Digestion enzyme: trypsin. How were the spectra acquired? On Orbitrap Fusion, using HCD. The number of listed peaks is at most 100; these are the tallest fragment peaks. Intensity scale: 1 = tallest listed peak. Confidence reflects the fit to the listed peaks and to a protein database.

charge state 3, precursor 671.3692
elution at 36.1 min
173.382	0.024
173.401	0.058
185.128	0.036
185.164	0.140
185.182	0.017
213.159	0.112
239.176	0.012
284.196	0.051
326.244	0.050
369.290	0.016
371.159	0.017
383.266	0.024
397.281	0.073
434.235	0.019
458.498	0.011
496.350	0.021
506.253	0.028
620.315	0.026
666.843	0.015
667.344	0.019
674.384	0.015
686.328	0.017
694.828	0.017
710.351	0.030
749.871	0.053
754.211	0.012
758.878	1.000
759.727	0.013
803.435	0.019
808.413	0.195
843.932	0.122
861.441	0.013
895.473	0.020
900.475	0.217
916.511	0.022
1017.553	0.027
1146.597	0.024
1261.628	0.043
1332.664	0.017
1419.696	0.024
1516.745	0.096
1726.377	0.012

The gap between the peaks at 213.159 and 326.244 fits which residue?
A residue mass of 113.084, that of leucine or isoleucine (L/I), matches the observed gap of 113.085.

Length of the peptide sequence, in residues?
18 residues in total.

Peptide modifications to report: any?
No reportable modification.

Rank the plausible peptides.
LVLAVPSADETLEEELRK (very strong)

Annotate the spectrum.
int LA 185.128, a2 185.164, b2 213.159, int VLA 284.196, b3 326.244, int PSAD 371.159, int VLAV 383.266, b4 397.281, b5 496.350, y11(2+) 666.843, y11(2+) 13C 667.344, y5 674.384, y12(2+) 710.351, y13-18(2+) 749.871, y13(2+) 758.878, y14(2+) 808.413, y15(2+) 843.932, y16(2+) 900.475, y7 916.511, y8 1017.553, y9 1146.597, y10 1261.628, y11 1332.664, y12 1419.696, y13 1516.745

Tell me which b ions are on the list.
b2, b3, b4 and b5.